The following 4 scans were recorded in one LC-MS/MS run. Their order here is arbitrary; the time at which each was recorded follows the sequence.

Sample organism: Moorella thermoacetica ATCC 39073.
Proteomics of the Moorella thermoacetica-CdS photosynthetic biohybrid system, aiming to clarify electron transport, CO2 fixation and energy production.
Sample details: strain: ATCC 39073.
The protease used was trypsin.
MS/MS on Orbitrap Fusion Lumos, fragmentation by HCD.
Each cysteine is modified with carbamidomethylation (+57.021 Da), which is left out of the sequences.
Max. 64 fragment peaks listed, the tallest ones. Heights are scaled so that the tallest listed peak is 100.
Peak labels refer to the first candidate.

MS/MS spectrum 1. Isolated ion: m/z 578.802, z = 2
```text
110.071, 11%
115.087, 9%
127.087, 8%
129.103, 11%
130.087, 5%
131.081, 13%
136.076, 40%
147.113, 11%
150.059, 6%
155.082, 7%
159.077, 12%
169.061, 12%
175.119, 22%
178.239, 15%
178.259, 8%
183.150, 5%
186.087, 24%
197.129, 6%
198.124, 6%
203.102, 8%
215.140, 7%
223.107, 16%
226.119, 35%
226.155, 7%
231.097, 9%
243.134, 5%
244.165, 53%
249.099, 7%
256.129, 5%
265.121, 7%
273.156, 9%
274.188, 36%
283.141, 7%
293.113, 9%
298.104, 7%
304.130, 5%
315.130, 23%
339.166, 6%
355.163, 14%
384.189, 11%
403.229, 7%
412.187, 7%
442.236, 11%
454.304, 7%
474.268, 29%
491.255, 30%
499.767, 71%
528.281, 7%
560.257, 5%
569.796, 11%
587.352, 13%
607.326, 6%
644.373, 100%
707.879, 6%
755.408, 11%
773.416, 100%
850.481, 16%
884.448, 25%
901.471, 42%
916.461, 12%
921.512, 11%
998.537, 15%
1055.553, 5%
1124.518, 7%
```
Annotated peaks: {"175.119": "y1", "274.188": "y2", "403.229": "y3", "474.268": "y4", "587.352": "y5", "644.373": "y6", "773.416": "y7", "901.471": "y8", "998.537": "y9", "499.767": "y9++", "1055.553": "y10", "528.281": "y10++", "159.077": "b2", "256.129": "b3", "384.189": "b4", "755.408": "y7-H2O", "884.448": "y8-NH3", "442.236": "y8-H2O++", "491.255": "y9-NH3++", "131.081": "a2", "569.796": "parent-H2O++", "127.087": "int(GP-CO)", "155.082": "int(GP)", "198.124": "int(PQ-CO)", "226.119": "int(PQ)", "283.141": "int(GPQ)", "315.130": "int(QEG)", "355.163": "int(PQE)"}
Call: TGPQEGLAEVR (secure)
Elution time: 30.4 minutes

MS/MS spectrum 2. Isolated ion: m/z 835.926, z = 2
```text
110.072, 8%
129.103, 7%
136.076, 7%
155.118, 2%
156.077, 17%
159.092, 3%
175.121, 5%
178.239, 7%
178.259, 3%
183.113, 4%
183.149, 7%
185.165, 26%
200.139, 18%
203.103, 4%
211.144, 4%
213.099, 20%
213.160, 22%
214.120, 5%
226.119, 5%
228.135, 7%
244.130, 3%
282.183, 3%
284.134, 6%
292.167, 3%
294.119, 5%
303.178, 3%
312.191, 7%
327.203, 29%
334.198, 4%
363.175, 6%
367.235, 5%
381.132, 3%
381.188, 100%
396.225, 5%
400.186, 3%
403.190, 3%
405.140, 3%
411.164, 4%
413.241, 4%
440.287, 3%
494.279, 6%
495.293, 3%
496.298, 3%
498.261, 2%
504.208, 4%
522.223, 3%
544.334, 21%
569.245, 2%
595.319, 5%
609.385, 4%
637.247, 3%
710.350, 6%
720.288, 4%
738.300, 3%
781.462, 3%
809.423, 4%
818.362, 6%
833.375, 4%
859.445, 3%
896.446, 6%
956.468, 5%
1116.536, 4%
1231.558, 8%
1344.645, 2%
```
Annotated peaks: {"156.077": "y1", "213.099": "y2", "284.134": "y3", "381.188": "y4", "494.279": "y5", "595.319": "y6", "710.350": "y7", "809.423": "y8", "896.446": "y9", "1116.536": "y11", "1231.558": "y12", "1344.645": "y13", "213.160": "b2", "327.203": "b3", "440.287": "b4", "363.175": "y4-H2O", "185.165": "a2", "183.149": "int(IP-CO)", "200.139": "int(NL-CO)", "211.144": "int(IP)", "214.120": "int(VN)", "226.119": "int(PAG)", "228.135": "int(NL)", "282.183": "int(IPA)", "312.191": "int(TIP)", "400.186": "int(NLDG)", "110.072": "immonium H", "136.076": "immonium Y"}
Call: LVNLDGYSVDTIPAGH (secure)
Elution time: 77.2 minutes

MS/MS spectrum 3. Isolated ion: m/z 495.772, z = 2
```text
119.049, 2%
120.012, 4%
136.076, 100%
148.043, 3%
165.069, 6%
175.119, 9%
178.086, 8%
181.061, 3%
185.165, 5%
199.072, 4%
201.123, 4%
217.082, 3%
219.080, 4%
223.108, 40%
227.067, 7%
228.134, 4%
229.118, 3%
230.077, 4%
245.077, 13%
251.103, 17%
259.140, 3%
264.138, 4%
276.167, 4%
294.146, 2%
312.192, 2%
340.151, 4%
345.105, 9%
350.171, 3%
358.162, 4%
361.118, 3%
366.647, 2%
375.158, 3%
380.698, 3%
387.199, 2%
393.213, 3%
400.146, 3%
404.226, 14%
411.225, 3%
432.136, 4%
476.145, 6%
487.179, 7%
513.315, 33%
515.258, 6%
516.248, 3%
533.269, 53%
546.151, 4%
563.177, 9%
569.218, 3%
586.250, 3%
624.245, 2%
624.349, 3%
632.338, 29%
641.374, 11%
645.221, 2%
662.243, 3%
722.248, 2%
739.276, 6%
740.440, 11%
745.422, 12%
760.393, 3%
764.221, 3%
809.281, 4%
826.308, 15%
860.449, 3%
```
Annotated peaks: {"175.119": "y1", "513.315": "y5", "641.374": "y6", "740.440": "y7", "251.103": "b2", "350.171": "b3", "624.349": "y6-NH3", "223.108": "a2", "228.134": "int(VQ)", "136.076": "immonium Y"}
Call: SYVQPVAAR (probable)
Elution time: 21.5 minutes

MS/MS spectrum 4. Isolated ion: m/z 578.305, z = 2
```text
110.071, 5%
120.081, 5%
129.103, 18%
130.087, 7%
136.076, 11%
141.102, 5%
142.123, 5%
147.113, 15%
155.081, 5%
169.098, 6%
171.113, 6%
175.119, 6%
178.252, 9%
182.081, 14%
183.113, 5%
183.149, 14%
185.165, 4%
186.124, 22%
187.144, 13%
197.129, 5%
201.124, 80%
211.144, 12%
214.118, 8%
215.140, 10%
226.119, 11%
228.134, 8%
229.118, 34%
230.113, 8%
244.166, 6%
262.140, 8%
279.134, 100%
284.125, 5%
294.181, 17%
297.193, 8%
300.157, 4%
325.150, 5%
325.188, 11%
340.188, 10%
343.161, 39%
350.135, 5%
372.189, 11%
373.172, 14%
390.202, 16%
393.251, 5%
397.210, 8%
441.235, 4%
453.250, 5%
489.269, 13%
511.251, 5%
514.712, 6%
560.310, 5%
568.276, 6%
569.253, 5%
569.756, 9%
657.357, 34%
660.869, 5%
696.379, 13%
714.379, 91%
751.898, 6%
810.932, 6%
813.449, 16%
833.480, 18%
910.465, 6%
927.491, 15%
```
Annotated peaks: {"147.113": "y1", "262.140": "y2", "390.202": "y3", "489.269": "y4", "560.310": "y5", "657.357": "y6", "714.379": "y7", "813.449": "y8", "927.491": "y9", "229.118": "b2", "343.161": "b3", "129.103": "y1-H2O", "130.087": "y1-NH3", "372.189": "y3-H2O", "373.172": "y3-NH3", "910.465": "y9-NH3", "325.150": "b3-H2O", "201.124": "a2", "141.102": "int(PA-CO)", "155.081": "int(GP)", "169.098": "int(PA)", "171.113": "int(AV)", "186.124": "int(NV-CO)", "214.118": "int(NV)", "226.119": "int(GPA)", "228.134": "int(LN)", "325.188": "int(VGPA)", "511.251": "int(PAVQD)"}
Call: DLNVGPAVQDK (secure)
Elution time: 35.1 minutes